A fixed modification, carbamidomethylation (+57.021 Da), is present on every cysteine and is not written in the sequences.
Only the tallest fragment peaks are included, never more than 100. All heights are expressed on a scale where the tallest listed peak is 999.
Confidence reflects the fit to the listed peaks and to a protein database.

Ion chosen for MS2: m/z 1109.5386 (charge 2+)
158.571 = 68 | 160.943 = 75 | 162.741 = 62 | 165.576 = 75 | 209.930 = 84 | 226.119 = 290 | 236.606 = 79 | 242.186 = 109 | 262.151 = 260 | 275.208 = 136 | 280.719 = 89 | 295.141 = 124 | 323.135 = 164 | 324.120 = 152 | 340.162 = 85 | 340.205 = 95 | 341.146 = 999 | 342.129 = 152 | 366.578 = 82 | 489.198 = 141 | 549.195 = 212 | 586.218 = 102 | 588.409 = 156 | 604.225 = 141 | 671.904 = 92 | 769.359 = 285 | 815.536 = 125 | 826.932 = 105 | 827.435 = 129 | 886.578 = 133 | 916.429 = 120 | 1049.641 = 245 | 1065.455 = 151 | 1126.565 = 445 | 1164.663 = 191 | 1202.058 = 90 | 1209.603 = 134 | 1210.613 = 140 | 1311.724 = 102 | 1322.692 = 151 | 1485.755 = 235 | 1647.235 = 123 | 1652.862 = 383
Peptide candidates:
  [Gln->pyro-Glu]-QNPQDPDEFDYANITVLKK 0.99
Modified residues: cyclisation to pyroglutamate on the N-terminus; Calculated mass: 2217.0590 Da; Precursor error: +1.7 ppm; Matched intensity: 53%; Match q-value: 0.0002; Source protein: VWFA domain-containing protein (Fjoh_2058, A5FI82); Residues: 1083-1101; Precursor neutral mass: 2217.063 Da
Fragment annotation: {"341.15": "PQD internal", "1652.86": "y14", "1049.64": "y9", "549.20": "b5-NH3", "1164.66": "y10", "323.14": "b3", "588.41": "y5", "342.13": "PDE internal", "324.12": "PDE-H2O internal", "604.23": "PDEFD internal", "489.20": "PDEF internal", "275.21": "y2", "886.58": "y8", "827.44": "y14^2+i", "815.54": "y7", "295.14": "a3", "826.93": "y14^2", "1311.72": "y11", "340.16": "NPQ internal"}

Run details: The sample originates from Flavobacterium johnsoniae UW101. Cells fractionated into membrane, soluble and culture fluid; SDS-PAGE, 12 gel bands excised, in-gel trypsin digestion; label-free LC-MS/MS on Orbitrap Fusion Lumos. Sample conditions: strain: UW101; extract: SDS-PAGE gel bands, trypsin digest. The peptides come from proteins digested with trypsin. Acquired on Orbitrap Fusion Lumos.